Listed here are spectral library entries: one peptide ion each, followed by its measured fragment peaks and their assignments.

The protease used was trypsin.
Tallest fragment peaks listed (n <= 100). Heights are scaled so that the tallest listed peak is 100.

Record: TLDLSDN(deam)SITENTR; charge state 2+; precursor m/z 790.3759
(120.081, 3.9)
(127.087, 2.4)
(129.103, 1.9)
(136.076, 4.8)
(141.102, 1.4)
(142.123, 2.0)
(143.118, 3.9)
(158.092, 1.6) y1-NH3+
(169.097, 1.1)
(169.133, 1.7)
(171.113, 1.6)
(173.128, 1.6) LS-CO internal
(175.086, 1.1)
(175.119, 12.5) y1+
(183.113, 1.9) LS-H2O internal
(183.149, 1.4)
(187.144, 100.0) a2+
(197.128, 1.7) b2-H2O+
(201.123, 19.5) LS internal
(203.066, 1.5) SD internal
(215.139, 34.5) b2+
(216.098, 1.3) NT internal
(226.119, 1.5)
(229.118, 11.3) LD internal
(242.149, 2.6)
(251.067, 1.4)
(258.181, 1.6)
(259.140, 1.3) y2-NH3+
(272.171, 1.3)
(276.166, 11.2) y2+
(284.159, 2.0)
(294.145, 1.4)
(298.140, 2.7) DLS-H2O internal
(312.155, 5.1) b3-H2O+
(313.152, 1.4)
(316.150, 4.8) DLS internal
(318.092, 2.3) SDN(deam) internal
(330.166, 62.0) b3+
(343.207, 2.3)
(354.165, 1.1)
(372.176, 1.6)
(373.182, 3.7) y3-NH3+
(381.178, 1.3)
(387.115, 1.6)
(390.210, 10.8) y3+
(391.207, 1.2)
(398.706, 1.8)
(399.187, 1.8)
(405.124, 1.4) SDN(deam)S internal
(413.165, 1.7)
(415.255, 2.8) a4+
(417.198, 2.0) N(deam)SIT internal
(425.238, 1.2) b4-H2O+
(431.176, 2.0) DLSD internal
(440.240, 1.1)
(443.252, 1.7) b4+
(500.200, 1.3)
(501.713, 1.3)
(502.221, 1.6) y4-NH3+
(512.273, 1.1) b5-H2O+
(519.252, 6.2) y4+
(520.248, 1.2)
(537.232, 1.4)
(603.276, 1.9) y5-NH3+
(615.224, 1.1)
(620.299, 22.7) y5+
(622.292, 1.3)
(628.311, 1.5)
(699.352, 1.3)
(733.383, 8.9) y6+
(772.390, 1.1)
(779.383, 1.1)
(796.404, 9.0)
(802.400, 1.2) y7-H2O+
(820.415, 25.6) y7+
(829.359, 1.1) b8-H2O+
(883.437, 4.9)
(903.350, 3.7)
(917.435, 1.9) y8-H2O+
(934.454, 2.9)
(935.443, 19.0) y8+
(954.474, 5.2)
(1002.416, 1.8)
(1032.465, 1.6) y9-H2O+
(1049.476, 1.9)
(1050.469, 20.0) y9+
(1065.511, 1.4)
(1073.460, 3.1)
(1082.539, 2.9)
(1119.489, 3.9) y10-H2O+
(1136.521, 4.5)
(1137.501, 44.4) y10+
(1172.521, 1.3) b11-H2O+
(1232.581, 1.5) y11-H2O+
(1249.600, 1.8)
(1250.585, 13.2) y11+
(1347.601, 2.3) y12-H2O+
(1348.588, 3.0) y12-NH3+
(1364.632, 1.9)
(1365.612, 23.6) y12+
Estimated confidence: 0.99